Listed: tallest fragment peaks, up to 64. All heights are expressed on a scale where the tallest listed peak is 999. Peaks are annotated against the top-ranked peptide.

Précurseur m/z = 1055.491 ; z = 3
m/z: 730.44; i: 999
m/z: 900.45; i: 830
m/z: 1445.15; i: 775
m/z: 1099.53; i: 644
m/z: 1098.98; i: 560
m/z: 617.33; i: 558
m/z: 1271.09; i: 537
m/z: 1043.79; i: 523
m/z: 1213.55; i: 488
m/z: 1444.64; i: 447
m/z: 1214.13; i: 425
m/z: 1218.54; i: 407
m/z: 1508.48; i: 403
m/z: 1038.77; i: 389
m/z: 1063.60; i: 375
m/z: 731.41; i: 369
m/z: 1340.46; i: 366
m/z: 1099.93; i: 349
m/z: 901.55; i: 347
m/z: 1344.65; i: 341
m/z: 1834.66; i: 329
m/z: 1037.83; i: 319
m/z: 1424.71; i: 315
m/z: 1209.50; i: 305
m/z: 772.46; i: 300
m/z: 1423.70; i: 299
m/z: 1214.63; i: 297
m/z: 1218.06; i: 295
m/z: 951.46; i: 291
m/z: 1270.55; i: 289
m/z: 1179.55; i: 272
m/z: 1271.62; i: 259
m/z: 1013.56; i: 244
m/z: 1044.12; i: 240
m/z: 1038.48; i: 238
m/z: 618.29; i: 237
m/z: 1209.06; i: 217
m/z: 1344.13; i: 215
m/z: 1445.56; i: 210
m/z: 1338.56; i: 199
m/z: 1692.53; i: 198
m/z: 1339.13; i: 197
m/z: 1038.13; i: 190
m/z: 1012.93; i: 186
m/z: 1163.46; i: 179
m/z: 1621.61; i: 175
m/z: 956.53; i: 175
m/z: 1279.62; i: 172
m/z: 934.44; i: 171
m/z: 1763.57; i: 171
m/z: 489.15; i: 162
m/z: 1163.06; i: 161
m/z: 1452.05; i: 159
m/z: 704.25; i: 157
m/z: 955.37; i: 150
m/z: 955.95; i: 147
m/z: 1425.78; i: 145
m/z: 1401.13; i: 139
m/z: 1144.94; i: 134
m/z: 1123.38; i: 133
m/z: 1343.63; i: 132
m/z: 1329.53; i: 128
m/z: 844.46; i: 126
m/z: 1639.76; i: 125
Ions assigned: 489.15 is y4, 617.33 is y5, 730.44 is y6, 900.45 is y8, 1063.60 is y9, 1279.62 is y11, 1423.70 is y13, 1639.76 is y15, 955.95 is y17++, 1012.93 is y18++, 1098.98 is y20++, 1163.46 is y21++, 1213.55 is y22++, 1271.09 is y23++, 1344.13 is y24++, 1401.13 is y25++, 1445.15 is y26++, 1218.06 is b22++, 1338.56 is b24++, 1452.05 is b26++, 951.46 is b8-NH3, 1123.38 is b10-NH3, 1209.06 is b22-H2O++, 1329.53 is b24-H2O++, 934.44 is b17-H2O++ or y25+++, 618.29 is y5 M+1, 731.41 is y6 M+1, 901.55 is y8 M+1, 1424.71 is y13 M+1
Candidate sequences: {"FESNFNTQATNRN[Deamidated]TDGSTDYGILQINSR": 0.45, "FESNFNTQATN[Deamidated]RNTDGSTDYGILQINSR": 0.35, "FESNFNTQATNRNTDGSTDYGILQ[Deamidated]INSR": 0.05}
The fragments leave the site open.
Protein match: Lysozyme C (LYZ, P00698); Location: 52-79; Organism: Gallus gallus; Observed mass: 3163.451 Da

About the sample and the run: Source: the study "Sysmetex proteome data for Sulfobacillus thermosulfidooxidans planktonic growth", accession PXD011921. Sample source (organism): Sulfobacillus thermosulfidooxidans. Experimental condition: strain: DSM 9293; genome: GCF_900176145.1; material: planktonic cells. Digested with trypsin. Instrument | LTQ Orbitrap Elite. Fragment masses are of low resolution, good to about 0.5 m/z.